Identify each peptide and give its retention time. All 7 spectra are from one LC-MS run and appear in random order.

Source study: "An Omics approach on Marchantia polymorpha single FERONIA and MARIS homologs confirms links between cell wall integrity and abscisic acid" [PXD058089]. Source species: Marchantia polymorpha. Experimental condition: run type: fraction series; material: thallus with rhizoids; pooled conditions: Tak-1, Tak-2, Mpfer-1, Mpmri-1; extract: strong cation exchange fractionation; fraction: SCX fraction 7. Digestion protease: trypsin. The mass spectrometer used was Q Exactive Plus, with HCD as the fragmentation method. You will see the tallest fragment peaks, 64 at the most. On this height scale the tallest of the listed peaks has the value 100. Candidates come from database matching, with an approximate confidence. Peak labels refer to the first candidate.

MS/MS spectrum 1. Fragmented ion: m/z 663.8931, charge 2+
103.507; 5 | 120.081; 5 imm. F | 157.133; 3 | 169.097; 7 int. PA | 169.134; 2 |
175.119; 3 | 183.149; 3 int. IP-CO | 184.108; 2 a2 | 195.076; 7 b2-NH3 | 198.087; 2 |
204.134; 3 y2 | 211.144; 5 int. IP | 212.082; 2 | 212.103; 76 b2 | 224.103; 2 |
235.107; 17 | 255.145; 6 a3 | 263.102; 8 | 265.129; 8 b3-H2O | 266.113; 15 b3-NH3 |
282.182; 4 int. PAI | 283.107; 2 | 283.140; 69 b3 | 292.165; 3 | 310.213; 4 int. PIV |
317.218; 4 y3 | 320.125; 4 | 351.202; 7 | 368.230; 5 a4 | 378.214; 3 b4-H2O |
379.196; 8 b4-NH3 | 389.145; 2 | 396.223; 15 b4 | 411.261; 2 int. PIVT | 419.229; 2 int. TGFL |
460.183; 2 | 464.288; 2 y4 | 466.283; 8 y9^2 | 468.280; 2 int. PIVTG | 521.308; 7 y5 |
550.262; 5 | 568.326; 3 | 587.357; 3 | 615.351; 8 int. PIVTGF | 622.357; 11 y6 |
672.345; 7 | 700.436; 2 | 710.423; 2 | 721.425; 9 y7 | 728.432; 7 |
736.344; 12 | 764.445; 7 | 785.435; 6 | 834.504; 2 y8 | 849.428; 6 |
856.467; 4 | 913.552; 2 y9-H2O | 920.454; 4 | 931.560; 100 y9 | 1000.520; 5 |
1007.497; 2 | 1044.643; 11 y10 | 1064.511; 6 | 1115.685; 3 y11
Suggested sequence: NPAIPIVTGFLGK
Match confidence: almost certain, 99%
Probably mixed in: DFGSALWDM(+15.99)IR, charge 2, m/z 663.81; its peaks: 175.119 y1, 263.102 b2, 320.125 b3, 550.262 y4, 736.344 y5, 849.428 y6, 1007.497 y8, 1064.511 y9
Elution time: 88.6 minutes

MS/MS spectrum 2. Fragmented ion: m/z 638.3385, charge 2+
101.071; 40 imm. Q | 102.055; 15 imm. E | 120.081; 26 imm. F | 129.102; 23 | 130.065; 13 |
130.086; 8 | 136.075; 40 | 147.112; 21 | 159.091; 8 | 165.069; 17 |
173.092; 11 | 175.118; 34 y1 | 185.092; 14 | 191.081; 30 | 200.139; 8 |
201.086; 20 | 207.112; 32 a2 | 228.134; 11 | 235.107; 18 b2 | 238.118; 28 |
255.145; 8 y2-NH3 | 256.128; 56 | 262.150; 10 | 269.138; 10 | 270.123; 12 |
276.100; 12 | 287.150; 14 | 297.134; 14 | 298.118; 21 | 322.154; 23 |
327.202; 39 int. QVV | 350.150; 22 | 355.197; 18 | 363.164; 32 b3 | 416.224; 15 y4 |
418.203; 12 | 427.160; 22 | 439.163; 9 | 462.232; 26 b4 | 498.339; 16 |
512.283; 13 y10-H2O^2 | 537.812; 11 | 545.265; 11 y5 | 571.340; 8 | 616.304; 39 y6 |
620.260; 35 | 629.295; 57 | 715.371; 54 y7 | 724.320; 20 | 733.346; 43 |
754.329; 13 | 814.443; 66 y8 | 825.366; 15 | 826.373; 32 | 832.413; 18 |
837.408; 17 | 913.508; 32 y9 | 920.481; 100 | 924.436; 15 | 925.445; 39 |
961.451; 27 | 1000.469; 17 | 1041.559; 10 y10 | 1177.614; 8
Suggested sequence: SFQVVVAEGSPR
Match confidence: almost certain, 99%
Probably mixed in: QWEVLSDNER, charge 2, m/z 638.30; its peaks: 418.203 y3, 620.260 y5, 733.346 y6, 832.413 y7, 961.451 y8
Elution time: 60.0 minutes

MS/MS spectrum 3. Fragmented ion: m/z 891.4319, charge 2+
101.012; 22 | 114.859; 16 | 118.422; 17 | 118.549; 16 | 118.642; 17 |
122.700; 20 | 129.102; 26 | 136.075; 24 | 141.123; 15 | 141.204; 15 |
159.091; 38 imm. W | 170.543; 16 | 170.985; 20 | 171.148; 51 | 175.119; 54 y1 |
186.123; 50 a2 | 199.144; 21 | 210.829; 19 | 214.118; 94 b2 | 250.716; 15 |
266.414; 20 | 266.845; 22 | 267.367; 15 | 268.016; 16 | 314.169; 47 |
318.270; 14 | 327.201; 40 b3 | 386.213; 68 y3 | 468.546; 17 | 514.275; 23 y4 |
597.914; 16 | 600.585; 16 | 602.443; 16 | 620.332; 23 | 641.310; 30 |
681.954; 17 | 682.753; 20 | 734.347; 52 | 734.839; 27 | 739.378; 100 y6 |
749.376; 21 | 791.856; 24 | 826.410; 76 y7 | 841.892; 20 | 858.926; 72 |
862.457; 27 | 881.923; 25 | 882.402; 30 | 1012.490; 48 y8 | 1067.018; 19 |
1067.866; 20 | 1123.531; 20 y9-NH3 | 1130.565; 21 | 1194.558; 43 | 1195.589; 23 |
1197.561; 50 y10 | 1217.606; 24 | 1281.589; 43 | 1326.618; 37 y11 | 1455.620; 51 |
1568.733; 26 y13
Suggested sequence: NVIEEGQWSPQQPNR
Match confidence: almost certain, 99%
Elution time: 60.3 minutes

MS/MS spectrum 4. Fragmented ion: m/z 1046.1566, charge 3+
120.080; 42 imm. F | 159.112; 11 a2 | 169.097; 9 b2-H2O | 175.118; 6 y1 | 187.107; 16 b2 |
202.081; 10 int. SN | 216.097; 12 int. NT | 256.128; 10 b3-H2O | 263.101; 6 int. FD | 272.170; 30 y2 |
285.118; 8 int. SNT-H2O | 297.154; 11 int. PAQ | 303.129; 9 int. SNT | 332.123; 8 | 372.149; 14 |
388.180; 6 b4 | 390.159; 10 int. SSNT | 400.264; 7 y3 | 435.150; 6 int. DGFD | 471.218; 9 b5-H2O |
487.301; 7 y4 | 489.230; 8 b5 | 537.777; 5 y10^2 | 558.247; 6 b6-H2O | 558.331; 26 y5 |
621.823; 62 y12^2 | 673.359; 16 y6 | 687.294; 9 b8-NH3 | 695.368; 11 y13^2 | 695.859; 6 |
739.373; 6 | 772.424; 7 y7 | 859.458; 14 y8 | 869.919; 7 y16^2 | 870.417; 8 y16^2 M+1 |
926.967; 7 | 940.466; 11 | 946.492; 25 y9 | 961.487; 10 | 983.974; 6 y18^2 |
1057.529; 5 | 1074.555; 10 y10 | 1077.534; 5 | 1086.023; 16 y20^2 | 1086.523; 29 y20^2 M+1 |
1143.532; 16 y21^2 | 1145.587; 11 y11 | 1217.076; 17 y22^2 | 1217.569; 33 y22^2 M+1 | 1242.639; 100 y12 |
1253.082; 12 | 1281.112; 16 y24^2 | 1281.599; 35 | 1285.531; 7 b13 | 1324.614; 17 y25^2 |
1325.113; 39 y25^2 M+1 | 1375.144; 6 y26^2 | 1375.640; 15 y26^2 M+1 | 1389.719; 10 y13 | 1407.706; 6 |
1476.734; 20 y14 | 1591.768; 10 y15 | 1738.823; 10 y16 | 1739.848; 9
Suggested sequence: VSSNTSGAFDGFDIFDSFPAQSSVDASKPR
Match confidence: almost certain, 99%
Elution time: 90.8 minutes

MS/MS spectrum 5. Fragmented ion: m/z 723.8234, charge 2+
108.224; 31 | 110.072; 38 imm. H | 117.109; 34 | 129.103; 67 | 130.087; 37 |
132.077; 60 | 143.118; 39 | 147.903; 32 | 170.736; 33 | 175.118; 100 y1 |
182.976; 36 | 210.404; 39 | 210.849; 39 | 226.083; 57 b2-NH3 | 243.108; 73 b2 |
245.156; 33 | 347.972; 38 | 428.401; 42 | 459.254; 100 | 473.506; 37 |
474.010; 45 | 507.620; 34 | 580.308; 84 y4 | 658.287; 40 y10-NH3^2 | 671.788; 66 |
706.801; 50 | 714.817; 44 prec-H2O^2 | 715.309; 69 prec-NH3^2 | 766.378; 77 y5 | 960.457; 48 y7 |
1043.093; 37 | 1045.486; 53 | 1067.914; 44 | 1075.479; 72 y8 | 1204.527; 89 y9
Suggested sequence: NQEDGHWYLER
Match confidence: almost certain, 99%
Elution time: 48.8 minutes

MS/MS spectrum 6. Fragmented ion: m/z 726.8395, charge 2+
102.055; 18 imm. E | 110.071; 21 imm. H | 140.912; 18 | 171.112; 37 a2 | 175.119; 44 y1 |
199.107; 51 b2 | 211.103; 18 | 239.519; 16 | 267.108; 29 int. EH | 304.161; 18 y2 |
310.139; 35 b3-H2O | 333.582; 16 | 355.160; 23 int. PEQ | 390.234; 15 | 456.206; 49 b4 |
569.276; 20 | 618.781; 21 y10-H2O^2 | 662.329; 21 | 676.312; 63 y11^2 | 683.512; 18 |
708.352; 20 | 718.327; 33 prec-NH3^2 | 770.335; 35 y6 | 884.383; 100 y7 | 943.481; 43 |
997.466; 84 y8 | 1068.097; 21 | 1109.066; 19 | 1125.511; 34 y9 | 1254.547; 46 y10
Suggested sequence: TPEQINAEEHER
Match confidence: almost certain, 99%
Elution time: 24.0 minutes

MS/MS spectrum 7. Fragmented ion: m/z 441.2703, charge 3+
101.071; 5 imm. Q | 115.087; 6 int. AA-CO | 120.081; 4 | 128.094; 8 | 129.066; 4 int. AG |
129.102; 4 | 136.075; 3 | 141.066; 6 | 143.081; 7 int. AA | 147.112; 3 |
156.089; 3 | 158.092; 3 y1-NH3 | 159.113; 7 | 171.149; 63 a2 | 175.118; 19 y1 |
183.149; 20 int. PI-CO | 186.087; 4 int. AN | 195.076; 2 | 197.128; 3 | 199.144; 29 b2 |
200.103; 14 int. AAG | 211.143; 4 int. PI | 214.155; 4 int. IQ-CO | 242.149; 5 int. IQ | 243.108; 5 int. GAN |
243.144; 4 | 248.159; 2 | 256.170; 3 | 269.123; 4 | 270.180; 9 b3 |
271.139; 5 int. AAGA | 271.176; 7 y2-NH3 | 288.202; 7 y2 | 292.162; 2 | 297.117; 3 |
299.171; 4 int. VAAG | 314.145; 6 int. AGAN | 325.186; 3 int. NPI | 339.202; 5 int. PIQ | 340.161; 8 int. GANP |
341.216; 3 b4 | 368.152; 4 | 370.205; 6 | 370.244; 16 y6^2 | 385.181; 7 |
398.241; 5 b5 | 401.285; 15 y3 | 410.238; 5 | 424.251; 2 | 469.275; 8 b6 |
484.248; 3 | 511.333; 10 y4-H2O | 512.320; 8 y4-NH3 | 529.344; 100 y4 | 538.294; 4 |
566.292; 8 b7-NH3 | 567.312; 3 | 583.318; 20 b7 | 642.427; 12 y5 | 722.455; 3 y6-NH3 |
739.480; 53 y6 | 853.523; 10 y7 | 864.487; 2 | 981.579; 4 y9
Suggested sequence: VVAAGANPIQIIR
Match confidence: almost certain, 99%
Elution time: 74.4 minutes